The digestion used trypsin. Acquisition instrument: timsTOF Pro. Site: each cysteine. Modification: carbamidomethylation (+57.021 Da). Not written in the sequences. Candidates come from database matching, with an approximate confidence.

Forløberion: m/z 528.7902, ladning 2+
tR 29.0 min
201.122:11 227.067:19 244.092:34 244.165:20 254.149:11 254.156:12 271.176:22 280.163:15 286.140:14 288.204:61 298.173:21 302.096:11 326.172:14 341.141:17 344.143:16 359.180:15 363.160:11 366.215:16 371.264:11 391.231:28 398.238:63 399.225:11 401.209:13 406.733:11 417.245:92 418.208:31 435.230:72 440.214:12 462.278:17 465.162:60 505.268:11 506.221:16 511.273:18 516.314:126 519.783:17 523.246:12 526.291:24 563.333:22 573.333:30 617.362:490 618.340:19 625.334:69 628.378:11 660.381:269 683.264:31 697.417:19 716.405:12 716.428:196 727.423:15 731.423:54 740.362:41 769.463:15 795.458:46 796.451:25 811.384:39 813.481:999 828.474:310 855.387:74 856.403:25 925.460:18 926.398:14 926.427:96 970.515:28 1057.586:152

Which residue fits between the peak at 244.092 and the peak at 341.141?
Delta = 97.049; match: proline (P) (residue mass 97.053).

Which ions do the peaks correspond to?
y2 288.204, y3 417.245, y4 516.314, y5 617.362, y6 716.428, y7 813.481, b2 244.092, b3 341.141, b4 440.214, y2-NH3 271.176, y7-NH3 796.451, y7-H2O²⁺ 398.238, b2-NH3 227.067, b5-H2O 523.246, parent-H2O²⁺ 519.783, VT internal 201.122, PVT internal 298.173

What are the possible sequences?
1. DQPVTVELR (prob. 0.99)